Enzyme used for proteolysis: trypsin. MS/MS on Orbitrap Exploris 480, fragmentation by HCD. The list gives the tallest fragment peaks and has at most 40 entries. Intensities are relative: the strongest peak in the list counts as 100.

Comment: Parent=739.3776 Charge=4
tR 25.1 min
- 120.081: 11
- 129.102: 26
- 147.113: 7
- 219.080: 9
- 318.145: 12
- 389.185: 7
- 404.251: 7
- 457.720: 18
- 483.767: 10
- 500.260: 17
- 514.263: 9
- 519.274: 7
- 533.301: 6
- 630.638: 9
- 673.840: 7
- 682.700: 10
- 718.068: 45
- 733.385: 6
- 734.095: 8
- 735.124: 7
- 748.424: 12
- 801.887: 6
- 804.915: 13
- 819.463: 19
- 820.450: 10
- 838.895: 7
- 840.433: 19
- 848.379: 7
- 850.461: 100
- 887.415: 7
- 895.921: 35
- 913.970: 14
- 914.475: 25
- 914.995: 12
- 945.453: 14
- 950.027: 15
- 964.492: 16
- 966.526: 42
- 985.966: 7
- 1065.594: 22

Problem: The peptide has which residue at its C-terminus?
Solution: Lysine, i.e. K.

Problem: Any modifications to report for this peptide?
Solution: No.

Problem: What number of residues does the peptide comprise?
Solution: It has 28 residues.

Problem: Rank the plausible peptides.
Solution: RVDEKGNDITFAEGSGNVVFATKDGTVK
How sure: 0.99

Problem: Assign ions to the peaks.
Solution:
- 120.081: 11 [b2-NH3++]
- 129.102: 26 [y1-H2O]
- 147.113: 7 [y1]
- 219.080: 9 [?]
- 318.145: 12 [?]
- 389.185: 7 [?]
- 404.251: 7 [y4]
- 457.720: 18 [b8++]
- 483.767: 10 [y9++]
- 500.260: 17 [?]
- 514.263: 9 [b9++]
- 519.274: 7 [y5]
- 533.301: 6 [y10++]
- 630.638: 9 [b18+++]
- 673.840: 7 [b12++]
- 682.700: 10 [?]
- 718.068: 45 [?]
- 733.385: 6 [?]
- 734.095: 8 [?]
- 735.124: 7 [precursor-NH3++++]
- 748.424: 12 [y7]
- 801.887: 6 [?]
- 804.915: 13 [y16++]
- 819.463: 19 [y8]
- 820.450: 10 [?]
- 838.895: 7 [b16++]
- 840.433: 19 [y17++]
- 848.379: 7 [?]
- 850.461: 100 [?]
- 887.415: 7 [?]
- 895.921: 35 [b17++]
- 913.970: 14 [y18++]
- 914.475: 25 [y18++ isotope]
- 914.995: 12 [?]
- 945.453: 14 [b18++]
- 950.027: 15 [?]
- 964.492: 16 [y19++]
- 966.526: 42 [y9]
- 985.966: 7 [?]
- 1065.594: 22 [y10]

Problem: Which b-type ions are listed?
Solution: b8, b9, b12, b16, b17 and b18.

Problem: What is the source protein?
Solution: DNA topoisomerase (ATP-hydrolyzing) (Amuc_1286, B2URM6), residues 632 to 659.

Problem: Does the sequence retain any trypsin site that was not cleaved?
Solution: 3: after R1, K5 and K23.